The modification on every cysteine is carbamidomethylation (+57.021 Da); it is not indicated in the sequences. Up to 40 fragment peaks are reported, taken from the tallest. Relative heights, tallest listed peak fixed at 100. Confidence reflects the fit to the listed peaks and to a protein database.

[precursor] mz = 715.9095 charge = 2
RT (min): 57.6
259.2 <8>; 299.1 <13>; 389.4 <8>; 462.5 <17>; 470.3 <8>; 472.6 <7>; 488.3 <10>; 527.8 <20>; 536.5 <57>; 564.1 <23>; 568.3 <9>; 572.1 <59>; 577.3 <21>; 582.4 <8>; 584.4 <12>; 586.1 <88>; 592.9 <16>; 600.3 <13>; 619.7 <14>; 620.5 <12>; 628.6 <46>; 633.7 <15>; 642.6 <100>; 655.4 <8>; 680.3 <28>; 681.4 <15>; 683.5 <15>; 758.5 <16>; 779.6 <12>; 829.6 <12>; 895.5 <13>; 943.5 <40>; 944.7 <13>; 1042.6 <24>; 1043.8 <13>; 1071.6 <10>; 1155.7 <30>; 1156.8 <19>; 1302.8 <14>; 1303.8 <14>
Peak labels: 259.2 is b2-NH3, 389.4 is b3, 470.3 is b4-H2O or y4-H2O, 488.3 is y4 or b4, 536.5 is b9++, 584.4 is b5-H2O, 586.1 is b10++, 642.6 is b11++, 655.4 is y6-H2O, 758.5 is b6, 943.5 is y8, 1042.6 is y9, 1043.8 is y9 iso1, 1071.6 is b9, 1155.7 is y10, 1156.8 is y10 iso1, 1302.8 is y11, 1303.8 is y11 iso1
Proposed peptide: KFLVNRQGQVIE, probability 0.99
Modifications: none
Chemical formula: C64H107N19O18
Calculated monoisotopic mass: 1429.8041 Da
Error: +0.2 ppm
Intensity explained: 54%
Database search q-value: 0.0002
Protein match: Glutathione peroxidase-like peroxiredoxin gpx1 (gpx1, O59858)
Precursor neutral mass: 1429.804 Da
Order not fixed by the main ion series: N5-R6, Q7-Q9

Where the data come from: Sample from Schizosaccharomyces pombe OY26. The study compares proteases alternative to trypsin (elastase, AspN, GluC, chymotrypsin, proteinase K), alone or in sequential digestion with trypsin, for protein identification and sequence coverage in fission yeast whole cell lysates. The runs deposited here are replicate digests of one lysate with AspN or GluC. Recorded for this sample: strain: oy26; material: whole cell lysate; extract: in-gel digest with GluC. Digested with Glu-C. Measured on LTQ Orbitrap Elite (CID). Fragments were measured at unit resolution, so match them within 0.5 m/z.